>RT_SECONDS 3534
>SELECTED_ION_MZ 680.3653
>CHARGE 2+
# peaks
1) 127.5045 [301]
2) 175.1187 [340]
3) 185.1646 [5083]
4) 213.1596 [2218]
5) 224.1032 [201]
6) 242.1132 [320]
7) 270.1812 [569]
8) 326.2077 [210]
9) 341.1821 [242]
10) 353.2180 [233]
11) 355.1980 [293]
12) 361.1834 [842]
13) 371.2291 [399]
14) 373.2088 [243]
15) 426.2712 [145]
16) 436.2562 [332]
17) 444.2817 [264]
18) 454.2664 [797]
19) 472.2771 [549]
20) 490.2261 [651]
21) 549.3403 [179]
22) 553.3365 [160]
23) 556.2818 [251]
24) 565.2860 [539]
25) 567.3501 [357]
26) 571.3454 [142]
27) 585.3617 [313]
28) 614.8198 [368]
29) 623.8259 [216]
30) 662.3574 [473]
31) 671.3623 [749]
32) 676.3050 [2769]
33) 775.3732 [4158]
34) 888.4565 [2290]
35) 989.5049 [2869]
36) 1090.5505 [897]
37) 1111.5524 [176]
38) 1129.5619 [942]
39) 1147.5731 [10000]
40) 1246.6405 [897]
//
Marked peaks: 175.1187 = y1, 361.1834 = y3, 490.2261 = y4, 676.3050 = y5, 775.3732 = y6, 888.4565 = y7, 989.5049 = y8, 1090.5505 = y9, 1147.5731 = y10, 1246.6405 = y11, 623.8259 = y11²⁺, 213.1596 = b2, 270.1812 = b3, 371.2291 = b4, 472.2771 = b5, 585.3617 = b6, 1129.5619 = y10-H2O, 565.2860 = y10-H2O²⁺, 614.8198 = y11-H2O²⁺, 353.2180 = b4-H2O, 454.2664 = b5-H2O, 567.3501 = b6-H2O, 185.1646 = a2, 444.2817 = a5, 671.3623 = precursor-H2O²⁺, 373.2088 = GTTI internal
Sequence: IVGTTIVWEGER (secure)
Formula: C61H98N16O19; Monoisotopic mass: 1358.7194 Da; Intensity explained: 92%; Precursor neutral mass: 1358.716 Da; Residues whose order the peaks leave open: G10-E11

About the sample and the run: Species listed for the study: Yarrowia lipolytica and Rhodotorula toruloides. Sample details: strain: IFO0880; material: cells; method: label-free data-dependent acquisition, Orbitrap Fusion Lumos. Enzyme used for proteolysis: trypsin. The experiment used HCD for fragmentation.